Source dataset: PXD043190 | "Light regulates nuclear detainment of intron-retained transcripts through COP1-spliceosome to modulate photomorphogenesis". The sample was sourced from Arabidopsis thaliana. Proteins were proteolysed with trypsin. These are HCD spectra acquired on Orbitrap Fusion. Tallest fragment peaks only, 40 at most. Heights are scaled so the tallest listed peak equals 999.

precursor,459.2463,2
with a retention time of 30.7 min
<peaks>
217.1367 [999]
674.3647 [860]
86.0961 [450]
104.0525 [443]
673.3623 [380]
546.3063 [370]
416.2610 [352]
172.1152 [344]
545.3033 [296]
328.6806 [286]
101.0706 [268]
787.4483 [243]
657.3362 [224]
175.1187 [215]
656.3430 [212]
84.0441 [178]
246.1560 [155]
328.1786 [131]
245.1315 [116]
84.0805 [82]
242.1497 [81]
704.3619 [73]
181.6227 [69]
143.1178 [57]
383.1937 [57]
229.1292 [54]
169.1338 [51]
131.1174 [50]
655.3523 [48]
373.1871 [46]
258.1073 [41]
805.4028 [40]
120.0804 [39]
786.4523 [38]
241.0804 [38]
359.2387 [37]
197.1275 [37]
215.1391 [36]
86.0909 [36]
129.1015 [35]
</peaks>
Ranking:
1. MLQEGIAR (prob. 0.99)
Modifications: none
Error: -2.2 ppm
Cleavages seen: 7 of 7
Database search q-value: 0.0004
Observed mass: 916.478 Da
Cleavage: one end was not made by the enzyme
Ions assigned: 84.0441 Imm-E-H2O | 86.0961 Imm-L/I | 101.0706 Imm-Q | 104.0525 Imm-M | 175.1187 y1 | 217.1367 a2 | 229.1292 y2-NH3 | 242.1497 internal LQ | 245.1315 b2 | 246.1560 y2 | 258.1073 internal QE | 328.1786 y6-H2O++ | 359.2387 y3 | 373.1871 b3 | 416.2610 y4 | 545.3033 y5 | 655.3523 y6-H2O | 673.3623 y6 | 786.4523 y7